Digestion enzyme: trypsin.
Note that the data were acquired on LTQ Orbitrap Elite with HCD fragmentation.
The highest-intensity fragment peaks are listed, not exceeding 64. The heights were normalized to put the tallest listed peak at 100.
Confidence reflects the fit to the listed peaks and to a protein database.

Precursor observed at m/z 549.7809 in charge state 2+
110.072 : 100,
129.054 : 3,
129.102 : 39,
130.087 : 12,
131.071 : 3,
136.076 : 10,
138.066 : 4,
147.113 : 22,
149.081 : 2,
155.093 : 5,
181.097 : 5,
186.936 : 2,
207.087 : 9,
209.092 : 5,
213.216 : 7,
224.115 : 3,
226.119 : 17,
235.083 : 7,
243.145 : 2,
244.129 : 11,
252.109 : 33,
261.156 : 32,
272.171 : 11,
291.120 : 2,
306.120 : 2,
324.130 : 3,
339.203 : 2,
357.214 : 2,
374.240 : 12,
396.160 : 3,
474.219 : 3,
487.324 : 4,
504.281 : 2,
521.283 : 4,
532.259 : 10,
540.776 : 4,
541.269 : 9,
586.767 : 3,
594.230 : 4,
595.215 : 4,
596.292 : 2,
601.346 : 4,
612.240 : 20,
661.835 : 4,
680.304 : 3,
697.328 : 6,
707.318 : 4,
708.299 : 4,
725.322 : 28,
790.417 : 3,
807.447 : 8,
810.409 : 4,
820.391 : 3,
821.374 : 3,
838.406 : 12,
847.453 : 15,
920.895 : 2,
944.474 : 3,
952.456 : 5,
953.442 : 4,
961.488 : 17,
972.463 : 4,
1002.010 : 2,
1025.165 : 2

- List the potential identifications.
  {"HNGSSEILNK": "confident"}

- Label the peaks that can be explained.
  {"110.072": "Imm-H", "129.102": "y1-H2O", "130.087": "y1-NH3", "147.113": "y1", "224.115": "a2", "235.083": "b2-NH3", "243.145": "y2-H2O", "244.129": "y2-NH3", "252.109": "b2", "261.156": "y2", "291.120": "b3-H2O", "357.214": "y3-NH3", "374.240": "y3", "396.160": "b4", "487.324": "y4", "540.776": "precursor-H2O^2", "541.269": "precursor-NH3^2", "594.230": "b6-H2O", "595.215": "b6-NH3", "612.240": "b6", "697.328": "a7", "707.318": "b7-H2O", "708.299": "b7-NH3", "725.322": "b7", "810.409": "a8", "820.391": "b8-H2O", "821.374": "b8-NH3", "838.406": "b8", "847.453": "y8", "944.474": "y9-NH3", "952.456": "b9", "961.488": "y9"}

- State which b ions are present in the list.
  b2, b4, b6, b7, b8 and b9.